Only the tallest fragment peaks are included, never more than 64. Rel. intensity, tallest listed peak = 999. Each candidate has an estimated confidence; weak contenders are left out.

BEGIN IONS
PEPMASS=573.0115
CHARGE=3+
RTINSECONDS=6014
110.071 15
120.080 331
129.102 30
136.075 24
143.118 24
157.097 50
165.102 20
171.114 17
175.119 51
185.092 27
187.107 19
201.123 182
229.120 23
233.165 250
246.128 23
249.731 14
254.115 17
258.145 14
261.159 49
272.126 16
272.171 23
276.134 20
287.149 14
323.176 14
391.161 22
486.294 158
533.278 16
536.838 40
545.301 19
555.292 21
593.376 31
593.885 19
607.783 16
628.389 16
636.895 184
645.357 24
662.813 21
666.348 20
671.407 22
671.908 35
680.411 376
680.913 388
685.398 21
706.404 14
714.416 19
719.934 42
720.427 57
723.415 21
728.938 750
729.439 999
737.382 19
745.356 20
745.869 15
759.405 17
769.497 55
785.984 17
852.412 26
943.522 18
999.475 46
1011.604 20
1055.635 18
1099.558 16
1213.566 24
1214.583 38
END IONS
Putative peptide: FLPSSLFRPLLLSAR
Probability: 0.99
Mass error: +2.3 ppm
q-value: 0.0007
Protein match: IgA-specific metalloendopeptidase (TGME49_226950, S8EXR9)
Protein positions: 954-968
Order taken from the database: F1-L2, F7-R8, P9-A14
Explained peaks: 120.08 [imm(F)]; 157.10 [int(PS-28)]; 175.12 [y1]; 185.09 [int(PS)]; 201.12 [int(SL)]; 233.17 [a2]; 254.12 [int(PSS-18)]; 261.16 [b2]; 272.13 [int(PSS)]; 486.29 [y13^3]; 536.84 [y9^2]; 593.38 [y10^2]; 628.39 [y11-17^2]; 636.90 [y11^2]; 645.36 [b6]; 671.41 [y12-18^2]; 671.91 [y12-17^2]; 680.41 [y12^2]; 680.91 [y12^2 13C]; 719.93 [y13-18^2]; 720.43 [y13-17^2]; 728.94 [y13^2]; 729.44 [y13^2 13C]; 769.50 [y7]; 1055.64 [y9-17]

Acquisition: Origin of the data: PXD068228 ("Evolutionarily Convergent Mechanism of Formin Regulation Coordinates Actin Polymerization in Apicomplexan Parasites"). The sample originates from Toxoplasma gondii ME49. Recorded for this sample: strain: ME49; extract: in-gel tryptic digest. Digestion protease: trypsin. Mass spectrometer: Orbitrap Eclipse.